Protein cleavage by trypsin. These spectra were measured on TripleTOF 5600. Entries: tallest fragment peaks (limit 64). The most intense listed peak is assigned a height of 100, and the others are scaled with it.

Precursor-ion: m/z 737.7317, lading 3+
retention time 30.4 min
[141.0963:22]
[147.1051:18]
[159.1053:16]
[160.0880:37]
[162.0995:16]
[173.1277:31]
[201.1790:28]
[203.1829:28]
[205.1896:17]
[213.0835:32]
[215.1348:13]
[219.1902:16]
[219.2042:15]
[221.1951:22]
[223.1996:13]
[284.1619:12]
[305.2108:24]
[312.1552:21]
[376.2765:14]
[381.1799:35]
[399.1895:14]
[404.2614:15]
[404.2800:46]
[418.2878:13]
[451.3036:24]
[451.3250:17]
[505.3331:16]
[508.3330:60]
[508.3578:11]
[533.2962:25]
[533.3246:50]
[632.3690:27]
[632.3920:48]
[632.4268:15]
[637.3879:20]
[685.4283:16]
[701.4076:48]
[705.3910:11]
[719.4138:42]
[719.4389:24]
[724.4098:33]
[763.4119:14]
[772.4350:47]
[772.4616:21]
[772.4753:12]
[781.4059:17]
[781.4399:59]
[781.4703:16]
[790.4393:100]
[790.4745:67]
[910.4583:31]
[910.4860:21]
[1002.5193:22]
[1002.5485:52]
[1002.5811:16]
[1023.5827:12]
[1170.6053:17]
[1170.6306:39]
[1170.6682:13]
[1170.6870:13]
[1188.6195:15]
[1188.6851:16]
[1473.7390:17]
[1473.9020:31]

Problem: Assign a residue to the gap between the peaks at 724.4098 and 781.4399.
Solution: The interval measures 57.0301 and matches glycine (G), residue mass 57.0215.

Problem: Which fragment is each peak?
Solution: 790.47 b5 | 508.33 y2 | 781.44 y5 | 1002.55 b7 | 533.32 b2 | 632.39 b3 | 701.41 b4-H2O | 404.28 b1 | 719.41 b4 | 1170.63 b9-H2O | 724.41 y4 | 312.16 PDV internal | 772.46 b5-H2O | 910.49 y6 | 637.39 y3 | 451.33 y1 | 781.41 y13-H2O 2+ | 505.33 a2 | 1188.62 b9 | 763.41 y5-H2O | 399.19 PDVS internal | 1023.58 y7

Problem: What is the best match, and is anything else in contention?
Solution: [iTRAQ8plex]-VEVSAPDVSIEGSEGK[iTRAQ8plex] (99%)